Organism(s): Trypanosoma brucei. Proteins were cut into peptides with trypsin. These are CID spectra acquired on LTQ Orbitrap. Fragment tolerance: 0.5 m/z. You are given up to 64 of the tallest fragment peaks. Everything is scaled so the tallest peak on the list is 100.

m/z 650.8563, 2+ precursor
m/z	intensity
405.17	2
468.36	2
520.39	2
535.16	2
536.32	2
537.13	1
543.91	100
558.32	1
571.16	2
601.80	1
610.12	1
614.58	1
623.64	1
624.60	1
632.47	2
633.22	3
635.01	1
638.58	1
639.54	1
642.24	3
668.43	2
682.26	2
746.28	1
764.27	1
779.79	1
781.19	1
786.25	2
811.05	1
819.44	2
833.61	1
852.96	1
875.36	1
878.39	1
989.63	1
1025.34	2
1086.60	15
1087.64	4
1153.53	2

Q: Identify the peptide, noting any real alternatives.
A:
1) TLPGVTVLDEKE, confident

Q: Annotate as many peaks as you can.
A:
m/z 520.39: y4+
m/z 543.91: y10++
m/z 633.22: y5+
m/z 1086.60: y10+
m/z 1087.64: y10+ iso1
m/z 1153.53: b11+

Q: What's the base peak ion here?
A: m/z 543.91 is identified as y10++, representing the last 10 residues (PGVTVLDEKE), charge 2+.

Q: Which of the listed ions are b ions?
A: b11.

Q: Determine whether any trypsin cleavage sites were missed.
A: 1; cleavage was missed after K11.

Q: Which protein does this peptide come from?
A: Phosphoglycerate kinase, cytosolic (P08893), residues 409 to 420.